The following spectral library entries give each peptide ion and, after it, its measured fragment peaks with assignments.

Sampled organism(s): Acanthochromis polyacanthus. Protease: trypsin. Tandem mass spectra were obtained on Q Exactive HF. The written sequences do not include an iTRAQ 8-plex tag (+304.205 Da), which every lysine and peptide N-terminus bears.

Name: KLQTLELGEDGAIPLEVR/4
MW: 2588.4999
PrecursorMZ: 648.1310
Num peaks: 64
102.055 8 imm. E
104.053 5
110.072 28
124.087 7
133.086 10
136.076 16
139.087 10
141.091 6
141.104 8
143.100 17
145.110 14
147.108 15
149.116 8
153.109 5
157.097 6
159.092 7
161.111 11
165.118 6
175.119 29 y(1)
183.149 13
187.071 7
201.183 42
203.184 7
205.190 15
211.144 9
219.194 35
221.194 7
223.201 11
257.093 8
259.093 6
274.187 24 y(2)
305.210 21 whole tag
307.187 13 y(5)^2
323.219 6
340.186 7 int(PLE)
403.229 8 y(3)
404.279 10
418.297 9
419.249 7 y(8)-NH3^2
442.271 9
451.316 27
468.275 12
489.829 5 b(3)^2
516.316 8 y(4)
525.293 7
532.342 7
540.355 6 b(4)^2
596.334 5 y(5)-NH3
596.897 7 b(5)^2
613.367 100 y(5)
624.359 7
646.380 22
661.418 22 b(6)^2
703.345 6
717.958 10 b(7)^2
726.451 9 y(6)
745.450 10
746.469 9 b(8)^2
753.400 11
854.513 6 y(8)
866.490 6
897.019 10 b(11)^2
1007.544 6
1052.549 7
Confidence: 0.99

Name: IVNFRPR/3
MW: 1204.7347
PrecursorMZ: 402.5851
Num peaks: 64
110.072 100
112.087 23 imm. R-NH3
130.068 9
136.076 7
139.086 20
141.091 12
141.104 11
143.100 34
145.099 8
145.111 19
147.108 28
149.116 13
153.109 52
157.097 23
158.093 11 y(1)-NH3
159.091 37
159.104 22
160.087 29
161.110 41
162.094 13
163.098 22
163.111 17
165.118 27
166.102 16
175.119 85 y(1)
185.164 7
201.183 50
202.106 16
203.184 12
205.190 15
212.139 10
214.118 8
219.193 22
234.125 8
254.161 7 y(2)-H2O
255.144 22 y(2)-NH3
262.152 8
272.171 46 y(2)
305.209 44 whole tag
323.092 9
323.219 14
362.231 28
390.300 14 a(1)
411.247 10 y(3)-NH3
418.294 94 b(1)
422.158 11
440.279 11
451.324 9
476.280 12
517.361 12 b(2)
558.314 26 y(4)-NH3
575.345 8 y(4)
631.402 6 b(3)
632.353 7
647.362 7
655.333 11
672.357 39 y(5)-NH3
683.325 10
689.382 9 y(5)
746.428 8
771.427 19 y(6)-NH3
788.447 12 y(6)
884.514 8
901.533 12
Confidence: 0.98

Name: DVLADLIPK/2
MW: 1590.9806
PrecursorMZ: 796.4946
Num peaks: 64
130.065 4
139.086 9
141.091 5
141.103 11
143.100 22
145.110 21
147.108 18
149.117 11
157.097 3
159.091 3
161.110 8
165.117 4
166.102 7
201.106 4
201.183 70
203.183 16
205.190 21
219.193 50
221.194 12
223.201 14
284.178 7
300.154 4 int(LAD)
305.210 19 whole tag
322.236 3
330.185 3
344.218 6
382.272 7
384.287 3
404.278 8
418.295 13
419.236 4
420.237 66 b(1)
427.292 5
451.316 24 y(1)
473.297 3
491.308 6 a(2)
503.348 3
518.308 3
519.305 28 b(2)
530.354 3 y(2)-H2O
547.264 3
547.366 6
548.368 100 y(2)
604.392 4 a(3)
609.393 4
632.390 22 b(3)
646.408 4
661.451 6 y(3)
669.387 3
685.345 9
703.427 12 b(4)
774.537 4 y(4)
817.450 4
818.453 48 b(5)
903.555 3
931.537 35 b(6)
960.605 4 y(6)
1044.622 25 b(7)
1172.741 3 y(8)
1173.692 7
1286.764 15
1289.784 4
1372.775 3
1446.863 3
Confidence: 0.99

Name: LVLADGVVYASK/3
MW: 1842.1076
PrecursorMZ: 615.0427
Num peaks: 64
102.055 4
126.055 3
127.087 17
129.102 4 int(GV-CO)
136.064 3
136.076 100 imm. Y
139.086 12
141.092 3
141.103 3
143.100 15
145.110 18
147.108 15
149.116 9
155.081 19
157.098 3 int(GV)
159.077 3 int(AS)
161.110 9
167.118 3
172.108 19
175.118 4
195.112 3
201.183 45
203.183 7
205.190 14
207.113 14 int(YA-CO)
219.194 38
221.194 4
223.200 13
233.129 9
235.107 10 int(YA)
235.144 11 int(VY-CO)
244.093 3 int(ADG)
263.139 6 int(VY)
305.210 15 whole tag
320.162 2
322.137 2 int(YAS)
330.181 3
358.176 4
390.299 4 a(1)
404.278 8
417.293 3
418.294 31 b(1)
441.210 8
451.317 32 y(1)
461.308 3
517.364 34 b(2)
538.347 37 y(2)
597.313 8
609.386 32 y(3)
610.382 8
630.447 17 b(3)
673.388 4
701.482 7 b(4)
772.448 23 y(4)
816.508 11 b(5)
871.521 6 y(5)
872.524 8
873.531 44 b(6)
924.489 3
944.598 7
972.604 29 b(7)
1071.668 12 b(8)
1183.598 3
1211.578 8
Confidence: 0.99

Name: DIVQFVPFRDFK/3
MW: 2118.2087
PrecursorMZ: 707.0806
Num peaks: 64
101.072 7 imm. Q
101.088 4
102.055 2
105.095 2
110.071 12
136.076 12
139.086 19
141.093 5
141.103 15
143.100 28
145.110 33
147.108 16
149.116 22
157.097 15
159.091 4
159.104 5
160.088 4
161.110 21
163.098 6
165.117 10
166.101 4
175.119 16
188.152 2
199.181 2
201.123 2
201.183 100
203.184 9
205.190 45
219.193 59
221.194 6
223.201 22
227.175 5
228.133 4
229.119 4
257.091 2
304.162 2
304.287 4
305.210 21 whole tag
322.238 8
323.220 5
368.224 2
376.243 2
378.224 4
390.297 5
404.277 4
418.294 27
420.238 38 b(1)
451.316 23 y(1)
505.325 2 a(2)
531.380 11
533.322 14 b(2)
598.379 7 y(2)
632.396 9 b(3)
644.462 2
688.711 4
760.446 10 b(4)
761.435 2 b(10)^2
907.502 8 b(5)
1006.576 4 b(6)
1096.608 2 y(6)-NH3
1113.620 7 y(6)
1510.767 2
1511.744 2
1814.937 2
Confidence: 0.90